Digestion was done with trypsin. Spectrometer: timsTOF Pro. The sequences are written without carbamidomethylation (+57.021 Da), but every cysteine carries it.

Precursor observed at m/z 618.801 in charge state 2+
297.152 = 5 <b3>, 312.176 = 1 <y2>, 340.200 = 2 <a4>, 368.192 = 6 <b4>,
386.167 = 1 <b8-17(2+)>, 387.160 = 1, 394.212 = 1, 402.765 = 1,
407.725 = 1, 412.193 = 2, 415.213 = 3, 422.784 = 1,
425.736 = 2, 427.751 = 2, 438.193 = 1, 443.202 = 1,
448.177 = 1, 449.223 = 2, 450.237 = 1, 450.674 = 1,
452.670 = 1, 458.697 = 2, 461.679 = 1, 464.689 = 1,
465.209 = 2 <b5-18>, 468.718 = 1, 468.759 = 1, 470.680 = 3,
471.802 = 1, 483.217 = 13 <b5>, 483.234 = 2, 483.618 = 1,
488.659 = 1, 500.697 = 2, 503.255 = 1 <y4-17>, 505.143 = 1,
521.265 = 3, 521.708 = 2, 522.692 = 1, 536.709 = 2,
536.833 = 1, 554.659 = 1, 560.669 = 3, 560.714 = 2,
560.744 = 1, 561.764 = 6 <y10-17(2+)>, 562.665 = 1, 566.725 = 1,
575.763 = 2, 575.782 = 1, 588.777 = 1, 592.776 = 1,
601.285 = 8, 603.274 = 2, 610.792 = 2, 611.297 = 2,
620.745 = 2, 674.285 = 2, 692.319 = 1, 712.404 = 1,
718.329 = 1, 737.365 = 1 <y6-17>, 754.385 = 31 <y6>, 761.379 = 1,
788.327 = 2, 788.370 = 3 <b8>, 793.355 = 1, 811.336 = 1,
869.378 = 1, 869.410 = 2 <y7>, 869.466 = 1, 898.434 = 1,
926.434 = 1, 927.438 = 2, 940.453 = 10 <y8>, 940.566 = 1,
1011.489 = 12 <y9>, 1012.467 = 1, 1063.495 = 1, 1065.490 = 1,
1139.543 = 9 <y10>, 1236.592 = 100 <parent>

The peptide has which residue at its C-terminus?
Arginine, written R.

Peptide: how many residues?
Residues: 11.

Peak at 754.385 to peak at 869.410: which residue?
The gap is 115.025, which matches aspartate (D), residue mass 115.027.

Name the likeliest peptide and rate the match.
PQAADPHAHHR
Confidence: firm

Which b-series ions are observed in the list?
b3, b4, b5 and b8.

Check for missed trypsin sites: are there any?
None were missed.